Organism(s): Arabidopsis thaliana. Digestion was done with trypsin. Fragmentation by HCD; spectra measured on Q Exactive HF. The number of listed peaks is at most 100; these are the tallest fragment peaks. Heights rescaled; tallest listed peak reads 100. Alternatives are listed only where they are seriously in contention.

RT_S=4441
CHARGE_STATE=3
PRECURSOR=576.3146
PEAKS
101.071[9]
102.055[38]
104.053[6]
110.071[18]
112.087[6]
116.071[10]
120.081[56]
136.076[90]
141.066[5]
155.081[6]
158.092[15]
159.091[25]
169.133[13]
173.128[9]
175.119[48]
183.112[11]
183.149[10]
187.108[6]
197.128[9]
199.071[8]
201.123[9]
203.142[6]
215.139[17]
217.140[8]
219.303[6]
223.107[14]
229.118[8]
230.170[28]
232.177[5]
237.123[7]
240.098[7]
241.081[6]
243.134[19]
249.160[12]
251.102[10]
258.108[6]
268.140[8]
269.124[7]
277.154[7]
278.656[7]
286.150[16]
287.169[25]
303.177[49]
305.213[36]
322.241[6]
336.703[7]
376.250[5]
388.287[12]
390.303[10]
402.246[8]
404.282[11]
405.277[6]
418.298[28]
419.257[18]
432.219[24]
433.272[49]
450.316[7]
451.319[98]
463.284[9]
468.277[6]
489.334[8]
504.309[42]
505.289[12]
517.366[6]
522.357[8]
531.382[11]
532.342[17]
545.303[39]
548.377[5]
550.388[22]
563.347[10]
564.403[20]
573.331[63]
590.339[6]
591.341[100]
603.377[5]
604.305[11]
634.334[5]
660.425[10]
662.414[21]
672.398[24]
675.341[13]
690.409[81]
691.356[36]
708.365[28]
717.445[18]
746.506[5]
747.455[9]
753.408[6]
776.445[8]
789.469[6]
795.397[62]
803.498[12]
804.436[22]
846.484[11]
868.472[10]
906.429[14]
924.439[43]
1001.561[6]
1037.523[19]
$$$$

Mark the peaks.
m/z 175.119: y1 +R
m/z 303.177: y2 +Q
m/z 432.219: y3 +E
m/z 545.303: y4 +L
m/z 708.365: y5 +Y
m/z 795.397: y6 +S
m/z 924.439: y7 +E
m/z 1037.523: y8 +L
m/z 433.272: b1 +[+304.2071]-Q
m/z 504.309: b2 +A
m/z 591.341: b3 +S
m/z 690.409: b4 +V
m/z 803.498: b5 +L
m/z 158.092: y1-NH3
m/z 286.150: y2-NH3
m/z 906.429: y7-H2O
m/z 573.331: b3-H2O
m/z 672.398: b4-H2O
m/z 1001.561: b7-H2O
m/z 405.277: a1
m/z 563.347: a3
m/z 662.414: a4
m/z 187.108: SV internal
m/z 215.139: LE-CO internal
m/z 223.107: SY-CO internal
m/z 240.098: EQ-H2O internal
m/z 243.134: LE internal
m/z 249.160: YL-CO internal
m/z 251.102: SY internal
m/z 258.108: EQ internal
m/z 277.154: YL internal
m/z 101.071: immonium Q
m/z 102.055: immonium E
m/z 112.087: immonium R-NH3
m/z 136.076: immonium Y
m/z 305.213: intact tag

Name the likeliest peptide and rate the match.
[+304.2071]-QASVLESYLEQR
Conf.: confident, 99%

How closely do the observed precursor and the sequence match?
The m/z should be 576.3147 in theory, so the error is -0.1 ppm.

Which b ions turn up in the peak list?
b1, b2, b3, b4 and b5.

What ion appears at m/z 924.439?
m/z: 924.439 | Ion: y7 | Description: the last 7 residues (ESYLEQR), charge 1+

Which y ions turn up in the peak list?
y1, y2, y3, y4, y5, y6, y7 and y8.